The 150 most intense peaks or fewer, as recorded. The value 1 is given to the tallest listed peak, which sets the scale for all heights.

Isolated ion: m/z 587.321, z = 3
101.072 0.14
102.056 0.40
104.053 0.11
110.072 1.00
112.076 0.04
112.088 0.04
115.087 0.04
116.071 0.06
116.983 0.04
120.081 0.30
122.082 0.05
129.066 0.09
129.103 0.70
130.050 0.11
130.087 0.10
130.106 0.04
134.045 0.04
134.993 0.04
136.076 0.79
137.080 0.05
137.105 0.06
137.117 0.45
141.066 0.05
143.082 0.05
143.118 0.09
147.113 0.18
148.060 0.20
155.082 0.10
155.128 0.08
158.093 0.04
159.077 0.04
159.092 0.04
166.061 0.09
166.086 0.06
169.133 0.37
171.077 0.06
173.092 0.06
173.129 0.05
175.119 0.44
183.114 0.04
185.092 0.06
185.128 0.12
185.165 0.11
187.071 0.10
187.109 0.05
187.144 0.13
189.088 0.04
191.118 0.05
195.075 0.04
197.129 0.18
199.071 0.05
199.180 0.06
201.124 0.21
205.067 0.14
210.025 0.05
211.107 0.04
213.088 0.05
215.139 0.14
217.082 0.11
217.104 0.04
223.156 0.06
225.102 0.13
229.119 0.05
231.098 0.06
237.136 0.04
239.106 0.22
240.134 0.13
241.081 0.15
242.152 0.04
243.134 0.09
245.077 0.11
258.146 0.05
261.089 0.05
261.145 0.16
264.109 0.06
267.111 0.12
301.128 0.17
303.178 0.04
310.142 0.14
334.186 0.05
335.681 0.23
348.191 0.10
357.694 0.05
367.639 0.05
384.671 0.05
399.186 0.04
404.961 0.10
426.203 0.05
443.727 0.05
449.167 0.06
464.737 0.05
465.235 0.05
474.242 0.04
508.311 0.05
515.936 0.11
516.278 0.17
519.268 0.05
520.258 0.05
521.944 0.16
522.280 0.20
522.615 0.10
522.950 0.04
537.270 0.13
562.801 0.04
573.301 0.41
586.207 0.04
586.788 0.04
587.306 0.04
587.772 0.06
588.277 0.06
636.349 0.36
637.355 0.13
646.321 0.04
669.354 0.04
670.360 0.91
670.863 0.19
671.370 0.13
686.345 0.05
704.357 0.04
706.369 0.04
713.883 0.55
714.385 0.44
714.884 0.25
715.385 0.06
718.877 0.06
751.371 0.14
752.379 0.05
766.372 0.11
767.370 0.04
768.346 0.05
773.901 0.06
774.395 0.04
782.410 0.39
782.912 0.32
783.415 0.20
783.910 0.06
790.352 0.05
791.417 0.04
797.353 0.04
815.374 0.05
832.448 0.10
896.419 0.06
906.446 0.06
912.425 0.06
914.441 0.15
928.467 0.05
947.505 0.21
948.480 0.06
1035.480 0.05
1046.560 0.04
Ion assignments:
  175.119 y1
  303.178 y2
  537.270 y4
  636.349 y5
  751.371 y6
  947.505 y8
  474.242 y8++
  1046.560 y9
  670.360 y11++
  713.883 y12++
  782.410 y13++
  521.944 y13+++
  197.129 b2
  334.186 b3
  357.694 b6++
  562.801 b10++
  158.093 y1-NH3
  519.268 y4-H2O
  520.258 y4-NH3
  832.448 y7-H2O
  773.901 y13-NH3++
  169.133 a2
  101.072 imm Q
  110.072 imm H
  112.088 imm R-NH3
  136.076 imm Y
  137.080 imm Y M+1
  522.280 y13+++ M+1
  522.615 y13+++ M+2
  522.950 y13+++ M+3
  637.355 y5 M+1
  670.863 y11++ M+1
  671.370 y11++ M+2
  714.385 y12++ M+1
  714.884 y12++ M+2
  715.385 y12++ M+3
  752.379 y6 M+1
  782.912 y13++ M+1
  783.415 y13++ M+2
  783.910 y13++ M+3
Best candidate: PVHSHRVPVDVAYQR (99%)
Elemental formula: C78H122N26O21 | Residues the ladder does not order: P1-V2, H5-R6, P8-V9, A12-Y13

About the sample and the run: Sample source (organism): Homo sapiens. The sample: material: breast tumour tissue (FFPE) spiked with super-SILAC mix. Which fragmentation method? HCD.